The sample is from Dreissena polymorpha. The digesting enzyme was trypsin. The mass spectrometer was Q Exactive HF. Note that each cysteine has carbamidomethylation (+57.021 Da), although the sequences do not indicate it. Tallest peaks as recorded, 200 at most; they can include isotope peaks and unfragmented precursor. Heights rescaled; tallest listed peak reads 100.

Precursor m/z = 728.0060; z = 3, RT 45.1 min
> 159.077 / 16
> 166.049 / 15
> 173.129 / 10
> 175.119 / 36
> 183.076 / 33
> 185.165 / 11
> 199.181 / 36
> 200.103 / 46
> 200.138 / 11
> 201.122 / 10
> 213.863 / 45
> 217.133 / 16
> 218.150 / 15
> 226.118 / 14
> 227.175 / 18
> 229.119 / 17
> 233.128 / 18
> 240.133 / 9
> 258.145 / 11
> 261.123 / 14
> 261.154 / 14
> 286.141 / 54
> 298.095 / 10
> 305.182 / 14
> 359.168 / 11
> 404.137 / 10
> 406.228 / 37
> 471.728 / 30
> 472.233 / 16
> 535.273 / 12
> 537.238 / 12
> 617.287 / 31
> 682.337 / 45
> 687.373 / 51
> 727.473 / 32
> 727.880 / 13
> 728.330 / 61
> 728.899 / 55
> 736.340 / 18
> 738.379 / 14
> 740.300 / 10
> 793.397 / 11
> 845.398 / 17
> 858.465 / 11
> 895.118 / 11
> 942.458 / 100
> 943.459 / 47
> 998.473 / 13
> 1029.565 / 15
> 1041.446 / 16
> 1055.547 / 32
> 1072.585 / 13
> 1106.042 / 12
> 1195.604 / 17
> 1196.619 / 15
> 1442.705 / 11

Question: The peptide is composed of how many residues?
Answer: A total of 19 residues.

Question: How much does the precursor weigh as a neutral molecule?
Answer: Neutral mass: 2180.996 Da; formula: (m/z − 1.00728) × 3.

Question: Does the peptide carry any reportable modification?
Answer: Modifications to report: none.

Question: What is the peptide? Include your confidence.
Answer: AQGWCHSKGDIPYFETSAK
ID confidence: 0.99

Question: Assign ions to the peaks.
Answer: 942.458 [y8], 286.141 [GDI internal], 943.459 [y8 M+1], 200.103 [b2], 682.337 [y6], 406.228 [y4], 183.076 [b2-NH3], 1055.547 [y9], 471.728 [y8++], 845.398 [y7], 472.233 [y8++ M+1], 218.150 [y2], 305.182 [y3], 537.238 [PYFE internal], 535.273 [y5], 200.138 [y2-H2O], 1442.705 [y13], 404.137 [GWC internal], 740.300 [b6], 201.122 [y2-NH3]

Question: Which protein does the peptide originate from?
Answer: Ras-related protein Rab-7a (DPMN_118695, A0A9D4GKL0), residues 139 to 157.

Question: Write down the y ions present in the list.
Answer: y2, y3, y4, y5, y6, y7, y8, y9 and y13.

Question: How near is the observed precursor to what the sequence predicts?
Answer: The calculated m/z equals 728.0056; accordingly, the error equals +0.6 ppm.